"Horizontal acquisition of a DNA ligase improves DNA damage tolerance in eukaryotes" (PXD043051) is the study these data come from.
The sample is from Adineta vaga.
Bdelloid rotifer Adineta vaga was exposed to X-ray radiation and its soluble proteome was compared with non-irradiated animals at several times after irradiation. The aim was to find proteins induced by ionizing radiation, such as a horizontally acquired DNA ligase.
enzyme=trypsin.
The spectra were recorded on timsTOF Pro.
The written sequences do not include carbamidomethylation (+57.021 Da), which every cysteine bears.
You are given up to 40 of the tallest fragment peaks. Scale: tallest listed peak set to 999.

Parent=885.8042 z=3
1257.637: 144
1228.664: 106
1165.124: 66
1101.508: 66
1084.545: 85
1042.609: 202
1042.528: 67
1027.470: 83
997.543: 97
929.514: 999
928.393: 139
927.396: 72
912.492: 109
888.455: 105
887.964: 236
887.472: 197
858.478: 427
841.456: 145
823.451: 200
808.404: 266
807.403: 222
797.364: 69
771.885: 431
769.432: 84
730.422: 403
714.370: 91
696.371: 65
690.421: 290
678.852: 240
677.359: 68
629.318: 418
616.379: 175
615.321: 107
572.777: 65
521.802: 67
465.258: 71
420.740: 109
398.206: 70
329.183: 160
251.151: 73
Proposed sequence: SQILGNRVEMEVADAIAQNNTLLR
Confidence: favoured
Not ruled out: SQILGNRVEMEVADAIAQNNTILR, outside chance
The sequence fits with Ile and with Leu.
Neutral mass: 2654.391 Da
Marked peaks, taking the likeliest candidate: 929.51: y8, 771.89: b14^2, 858.48: y7, 629.32: b11^2, 730.42: y6, 678.85: b12^2, 807.40: b15^2, 1042.61: y9, 616.38: y5, 329.18: b3, 841.46: y7-17, 1257.64: b11, 912.49: y8-17, 420.74: y7-18^2, 1228.66: y11, 997.54: b9, 714.37: b13^2, 769.43: b7, 465.26: y8^2, 521.80: y9^2